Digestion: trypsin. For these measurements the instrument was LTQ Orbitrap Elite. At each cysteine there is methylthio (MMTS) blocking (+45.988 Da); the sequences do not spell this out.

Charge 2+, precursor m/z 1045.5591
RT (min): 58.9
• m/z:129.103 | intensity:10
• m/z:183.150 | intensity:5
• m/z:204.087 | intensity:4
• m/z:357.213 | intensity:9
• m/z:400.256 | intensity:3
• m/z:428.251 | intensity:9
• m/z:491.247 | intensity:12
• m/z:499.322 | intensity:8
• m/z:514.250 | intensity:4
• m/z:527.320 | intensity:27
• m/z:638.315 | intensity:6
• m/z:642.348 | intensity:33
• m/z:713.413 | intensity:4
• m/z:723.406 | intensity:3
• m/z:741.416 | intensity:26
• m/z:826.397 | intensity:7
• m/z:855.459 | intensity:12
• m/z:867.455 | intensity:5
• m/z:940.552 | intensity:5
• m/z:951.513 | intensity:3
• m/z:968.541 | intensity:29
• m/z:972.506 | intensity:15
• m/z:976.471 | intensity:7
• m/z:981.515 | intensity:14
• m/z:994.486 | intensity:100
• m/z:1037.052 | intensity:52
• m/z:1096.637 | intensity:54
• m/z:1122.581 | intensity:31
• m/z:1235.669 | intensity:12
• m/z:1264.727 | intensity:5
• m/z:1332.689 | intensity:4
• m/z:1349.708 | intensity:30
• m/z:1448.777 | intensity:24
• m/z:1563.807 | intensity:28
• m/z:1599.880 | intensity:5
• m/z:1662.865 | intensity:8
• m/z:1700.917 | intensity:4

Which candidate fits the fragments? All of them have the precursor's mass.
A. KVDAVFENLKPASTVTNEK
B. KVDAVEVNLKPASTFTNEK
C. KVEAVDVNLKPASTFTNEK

Option C: KVEAVDVNLKPASTFTNEK.

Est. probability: 99%
Assigned peaks: 129.103: y1-H2O, 357.213: b3, 400.256: a4, 428.251: b4, 491.247: y4, 499.322: a5, 527.320: b5, 638.315: y5, 642.348: b6, 723.406: b7-H2O, 741.416: b7, 826.397: y7, 855.459: b8, 867.455: y16^2, 940.552: a9, 951.513: b9-NH3, 968.541: b9, 972.506: b18^2, 976.471: y9-H2O, 981.515: y18^2, 994.486: y9, 1037.052: parent-NH3^2, 1096.637: b10, 1122.581: y10, 1235.669: y11, 1264.727: b12, 1332.689: y12-NH3, 1349.708: y12, 1448.777: y13, 1563.807: y14, 1599.880: b15, 1662.865: y15, 1700.917: b16